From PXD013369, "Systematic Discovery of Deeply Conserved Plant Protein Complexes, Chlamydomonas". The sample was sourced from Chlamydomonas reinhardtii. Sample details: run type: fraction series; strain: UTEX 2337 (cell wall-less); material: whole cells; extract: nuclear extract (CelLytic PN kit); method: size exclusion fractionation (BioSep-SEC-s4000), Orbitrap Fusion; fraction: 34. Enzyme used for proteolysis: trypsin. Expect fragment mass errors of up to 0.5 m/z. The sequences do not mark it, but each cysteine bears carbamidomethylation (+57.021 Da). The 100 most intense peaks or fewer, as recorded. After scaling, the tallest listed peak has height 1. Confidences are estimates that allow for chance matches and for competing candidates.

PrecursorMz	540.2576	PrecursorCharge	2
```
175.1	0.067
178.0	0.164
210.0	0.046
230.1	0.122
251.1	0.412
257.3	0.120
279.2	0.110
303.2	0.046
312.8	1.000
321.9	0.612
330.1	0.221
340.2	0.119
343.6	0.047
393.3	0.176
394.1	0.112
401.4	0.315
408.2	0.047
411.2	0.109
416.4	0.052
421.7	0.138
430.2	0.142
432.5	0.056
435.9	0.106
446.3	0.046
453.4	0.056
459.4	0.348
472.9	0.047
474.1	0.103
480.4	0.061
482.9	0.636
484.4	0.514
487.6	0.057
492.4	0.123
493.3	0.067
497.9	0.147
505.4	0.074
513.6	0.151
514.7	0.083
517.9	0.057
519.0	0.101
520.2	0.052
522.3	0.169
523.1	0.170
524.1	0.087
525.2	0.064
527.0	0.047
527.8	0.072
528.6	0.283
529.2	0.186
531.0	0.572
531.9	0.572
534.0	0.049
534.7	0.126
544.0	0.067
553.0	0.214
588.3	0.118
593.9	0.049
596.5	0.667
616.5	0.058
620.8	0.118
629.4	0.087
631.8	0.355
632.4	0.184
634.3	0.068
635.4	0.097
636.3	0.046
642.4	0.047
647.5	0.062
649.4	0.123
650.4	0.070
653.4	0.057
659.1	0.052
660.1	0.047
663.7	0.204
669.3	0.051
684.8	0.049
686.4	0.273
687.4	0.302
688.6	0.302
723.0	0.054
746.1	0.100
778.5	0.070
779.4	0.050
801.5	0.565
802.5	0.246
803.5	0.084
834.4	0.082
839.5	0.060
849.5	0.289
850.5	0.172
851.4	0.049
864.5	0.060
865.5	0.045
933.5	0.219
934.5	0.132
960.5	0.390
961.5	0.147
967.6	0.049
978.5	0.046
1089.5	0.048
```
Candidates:
* DYDGHVFVK (confidence 0.99)
Chemical formula: C50H70N12O15; Theoretical neutral mass: 1078.5084 Da; Organism: Chlamydomonas reinhardtii; Order not fixed by the main ion series: none
Peak annotations: 393.3: y3, 492.4: y4, 629.4: y5, 686.4: y6, 801.5: y7, 401.4: y7 2+, 482.9: y8 2+, 279.2: b2, 588.3: b5, 687.4: b6, 834.4: b7, 933.5: b8, 251.1: a2, 531.0: precursor-H2O 2+, 802.5: y7 M+1, 934.5: b8 M+1